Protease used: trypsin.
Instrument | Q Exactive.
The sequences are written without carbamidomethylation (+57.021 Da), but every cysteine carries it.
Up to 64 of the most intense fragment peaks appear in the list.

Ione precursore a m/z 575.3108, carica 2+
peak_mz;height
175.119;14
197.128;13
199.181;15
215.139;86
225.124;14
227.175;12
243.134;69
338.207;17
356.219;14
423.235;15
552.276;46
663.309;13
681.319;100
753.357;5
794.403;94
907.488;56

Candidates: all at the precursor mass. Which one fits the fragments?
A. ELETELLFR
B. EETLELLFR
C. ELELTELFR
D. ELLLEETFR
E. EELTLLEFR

The answer is ELLLEETFR, option D. Ion types: b and y; matched: 3 for A, 1 for B, 3 for C, 8 for D and 1 for E.

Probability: 99%
Ion assignments: 175.119: y1 | 199.181: internal LL-CO | 215.139: a2 | 225.124: b2-H2O | 227.175: internal LL | 243.134: b2 | 338.207: b3-H2O | 356.219: b3 | 423.235: y3 | 552.276: y4 | 663.309: y5-H2O | 681.319: y5 | 794.403: y6 | 907.488: y7